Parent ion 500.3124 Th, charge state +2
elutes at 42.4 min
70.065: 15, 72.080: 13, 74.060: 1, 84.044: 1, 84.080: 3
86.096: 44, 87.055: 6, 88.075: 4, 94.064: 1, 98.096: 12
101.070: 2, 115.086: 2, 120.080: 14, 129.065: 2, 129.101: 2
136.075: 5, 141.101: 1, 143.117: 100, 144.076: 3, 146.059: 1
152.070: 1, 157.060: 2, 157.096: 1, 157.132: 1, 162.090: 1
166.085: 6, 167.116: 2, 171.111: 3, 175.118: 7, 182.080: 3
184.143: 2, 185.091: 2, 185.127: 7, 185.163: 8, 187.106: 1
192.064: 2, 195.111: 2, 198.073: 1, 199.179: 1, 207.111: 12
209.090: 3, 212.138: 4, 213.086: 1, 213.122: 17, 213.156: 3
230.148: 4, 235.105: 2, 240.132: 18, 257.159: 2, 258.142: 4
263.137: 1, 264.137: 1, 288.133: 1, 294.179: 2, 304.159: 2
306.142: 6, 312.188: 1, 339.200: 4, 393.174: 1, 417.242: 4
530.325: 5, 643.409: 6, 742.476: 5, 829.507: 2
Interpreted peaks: y(1)+ (175.118); y(2)+ (304.159); y(3)+ (417.242); y(4)+ (530.325); y(5)+ (643.409); y(6)+ (742.476); y(7)+ (829.507); b(1)+ (171.111); b(2)+ (258.142); b(2)-H2O+ (240.132); b(3)-H2O+ (339.200); a(1)+ (143.117); a(2)+ (230.148); int VL-CO (185.163); int SV (187.106); int VL (213.156); immonium V (72.080); immonium E-H2O (84.044); immonium L/I (86.096)
First choice: [+57.0215]-LSVLLLER
Conf.: 90%
Also possible: n/a
PTMs: carbamidomethylation on the N-terminus | Formula: C45H82N12O13 | Calculated mass: 998.6124 Da | Mass error: -2.2 ppm | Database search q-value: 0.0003 | Measured neutral mass: 998.610 Da | Residues the ladder does not order: none

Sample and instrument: The proteins were cleaved with trypsin. Fragmentation technique: HCD.